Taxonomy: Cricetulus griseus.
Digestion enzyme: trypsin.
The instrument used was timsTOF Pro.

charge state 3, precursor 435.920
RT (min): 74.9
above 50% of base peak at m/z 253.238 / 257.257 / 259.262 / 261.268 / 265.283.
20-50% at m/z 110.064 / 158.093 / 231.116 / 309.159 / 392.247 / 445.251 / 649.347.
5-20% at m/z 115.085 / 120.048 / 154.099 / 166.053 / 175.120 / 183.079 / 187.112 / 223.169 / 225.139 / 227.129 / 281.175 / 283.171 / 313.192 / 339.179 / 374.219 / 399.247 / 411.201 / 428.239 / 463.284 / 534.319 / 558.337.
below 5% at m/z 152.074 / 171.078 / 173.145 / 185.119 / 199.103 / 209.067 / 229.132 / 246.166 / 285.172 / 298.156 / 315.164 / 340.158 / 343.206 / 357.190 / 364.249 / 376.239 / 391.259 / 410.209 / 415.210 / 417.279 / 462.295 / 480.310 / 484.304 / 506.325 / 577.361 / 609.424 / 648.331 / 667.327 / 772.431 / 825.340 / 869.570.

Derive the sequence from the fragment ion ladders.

The neutral mass of the precursor (m/z 435.920, 3+) is 1304.738 Da.

The y ions, taken from the C-terminus, build up from water plus a proton (19.018):
y1 175.120: +156.102 = R
y3 374.219: +199.099 = maybe A + Q; order not shown
y4 445.251: +71.032 = A
y5 558.337: +113.086 = L/I
y7 772.431: +214.094 = maybe D + V; order not shown
MH+ exceeds the last y ion by 533.31, corresponding to maybe Q + T, after taking off the terminal +304.21; order not shown

b series | from N-terminus | start H+ (1.007):
b1 392.247: +391.240 = S with the terminal +304.21
b2 463.284: +71.037 = A
b3 534.319: +71.035 = A
b4 649.347: +115.028 = D

Given the precursor mass, the b ion at 649.347 and the y ion at 558.337 break bonds that are 99.07 apart: V

Partial sequence: (tmtpro)-SAADVLA<gap 199.099>R. Any L could be I.

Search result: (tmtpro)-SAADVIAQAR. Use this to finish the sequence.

- QA: calculated 199.096, observed 199.099
The whole peptide comes to 1304.737 Da, against 1304.738 measured.

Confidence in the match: 99%
Identified fragments:
ion	m/z
y1-NH3	158.09
y1	175.12
y2-NH3	229.13
y3-NH3	357.19
a1	364.25
y3	374.22
b1	392.25
y4	445.25
b2	463.28
a3	506.33
b3	534.32
y5	558.34
b4	649.35
y7	772.43